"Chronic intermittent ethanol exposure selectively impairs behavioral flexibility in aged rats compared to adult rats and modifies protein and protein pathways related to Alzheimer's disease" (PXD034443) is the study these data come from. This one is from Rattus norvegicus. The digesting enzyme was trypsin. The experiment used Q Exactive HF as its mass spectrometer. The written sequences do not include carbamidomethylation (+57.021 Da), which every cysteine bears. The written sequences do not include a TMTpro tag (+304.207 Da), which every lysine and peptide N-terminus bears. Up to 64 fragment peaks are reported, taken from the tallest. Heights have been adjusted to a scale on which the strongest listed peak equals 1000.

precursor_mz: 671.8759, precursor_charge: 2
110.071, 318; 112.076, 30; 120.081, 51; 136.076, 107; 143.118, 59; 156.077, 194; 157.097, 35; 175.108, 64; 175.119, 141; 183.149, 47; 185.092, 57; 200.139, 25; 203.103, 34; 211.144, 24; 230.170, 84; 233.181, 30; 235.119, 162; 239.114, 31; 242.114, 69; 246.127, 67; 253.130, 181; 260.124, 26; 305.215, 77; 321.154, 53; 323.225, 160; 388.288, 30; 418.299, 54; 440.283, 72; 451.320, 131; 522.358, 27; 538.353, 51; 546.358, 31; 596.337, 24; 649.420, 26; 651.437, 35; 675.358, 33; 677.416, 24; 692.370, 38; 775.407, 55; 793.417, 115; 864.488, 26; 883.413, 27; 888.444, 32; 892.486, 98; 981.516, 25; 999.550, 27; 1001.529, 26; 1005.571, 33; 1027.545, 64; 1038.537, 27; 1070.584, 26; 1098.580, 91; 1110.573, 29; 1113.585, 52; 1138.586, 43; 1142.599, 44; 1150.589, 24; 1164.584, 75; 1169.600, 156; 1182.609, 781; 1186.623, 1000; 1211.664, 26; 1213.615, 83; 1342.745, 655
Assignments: p = 1342.75; y1 = 175.12; b5 = 793.42; Imm-Y = 136.08; b6 = 892.49; intact tag = 305.22; b5-18 = 775.41; y2-17 = 321.15; b4 = 692.37; b7 = 1005.57; a6 = 864.49; y8 = 981.52
Proposed peptide: GSGWTVIYR
Estimated confidence: probable, 90%
Calculated monoisotopic mass: 1341.7366 Da
Precursor mass error: +0.5 ppm
Intensity explained: 22%
Cleavages seen: 6 of 8
From protein: Teneurin transmembrane protein 3 (Tenm3, A0ABK0M886)
Location: 2241-2249
Measured neutral mass: 1341.737 Da
Order not shown by the fragments: S2-W4